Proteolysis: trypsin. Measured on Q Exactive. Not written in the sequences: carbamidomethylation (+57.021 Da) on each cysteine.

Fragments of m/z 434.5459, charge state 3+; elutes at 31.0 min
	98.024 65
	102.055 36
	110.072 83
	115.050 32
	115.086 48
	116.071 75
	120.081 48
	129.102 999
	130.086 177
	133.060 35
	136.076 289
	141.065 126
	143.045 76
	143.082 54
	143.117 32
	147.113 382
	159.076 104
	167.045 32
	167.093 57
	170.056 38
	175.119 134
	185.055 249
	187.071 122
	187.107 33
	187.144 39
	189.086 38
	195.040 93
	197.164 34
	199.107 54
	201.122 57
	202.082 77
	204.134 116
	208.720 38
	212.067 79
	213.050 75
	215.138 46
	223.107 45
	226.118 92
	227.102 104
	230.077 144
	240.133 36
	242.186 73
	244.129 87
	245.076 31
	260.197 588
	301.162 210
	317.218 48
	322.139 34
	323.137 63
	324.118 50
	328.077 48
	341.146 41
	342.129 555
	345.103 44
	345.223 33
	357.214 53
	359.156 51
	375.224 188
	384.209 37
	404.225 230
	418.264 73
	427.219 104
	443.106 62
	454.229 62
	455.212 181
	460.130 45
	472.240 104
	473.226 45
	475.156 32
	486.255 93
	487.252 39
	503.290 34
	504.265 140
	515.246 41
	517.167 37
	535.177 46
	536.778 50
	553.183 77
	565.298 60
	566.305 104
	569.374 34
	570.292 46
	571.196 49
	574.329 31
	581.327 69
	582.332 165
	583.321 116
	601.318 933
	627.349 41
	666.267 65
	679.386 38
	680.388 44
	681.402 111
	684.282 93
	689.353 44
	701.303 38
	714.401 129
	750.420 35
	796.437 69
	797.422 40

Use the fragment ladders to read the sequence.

Precursor (3+) at m/z 434.5459: neutral mass 1300.616 Da.

y-ion ladder, read starting at the C-terminus, from H2O plus a proton (19.018):
y1 147.113: +128.095 = K
y2 260.197: +113.084 = L/I
y3 375.224: +115.027 = D
y4 504.265: +129.041 = E
y5 601.318: +97.053 = P
y6 714.401: +113.083 = L/I
Intact peptide (MH+) less the final y ion: 587.22 = a gap that this step does not resolve

The b ladder begins at 1.007 (a proton) and is read from the N-terminus:
b2 230.077: +229.070 = a gap (could be D + N, in either order)
b3 345.103: +115.026 = D
b4 460.130: +115.027 = D
b6 701.303: +241.173 = a gap (could be K + L/I, in either order)

Between the cleavages of b 460.130 and y 714.401, by the precursor mass: 128.10 = K

What the steps support is <gap 229.070>DDKLPEDLK; they leave the rest open. Any L could be I.

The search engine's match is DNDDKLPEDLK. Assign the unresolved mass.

229.070 = DN (calculated 229.070)
The whole peptide comes to 1300.615 Da, against 1300.616 measured.

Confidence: 0.99
Marked peaks: 129.102: y(1)-H2O, 601.318: y(5), 260.197: y(2), 342.129: int(PED), 147.113: y(1), 301.162: y(5)^2, 375.224: y(3), 455.212: int(LPED), 130.086: y(1)-NH3, 230.077: b(2), 504.265: y(4), 714.401: y(6), 472.240: int(DDKL), 684.282: b(6)-NH3, 486.255: y(4)-H2O, 212.067: b(2)-H2O, 202.082: a(2), 213.050: b(2)-NH3, 242.186: y(2)-H2O, 443.106: b(4)-NH3, 357.214: y(3)-H2O, 359.156: int(DDK), 324.118: int(PED-H2O), 536.778: y(9)^2, 571.196: b(5)-NH3, 328.077: b(3)-NH3, 460.130: b(4), 345.103: b(3), 701.303: b(6), 102.055: immonium E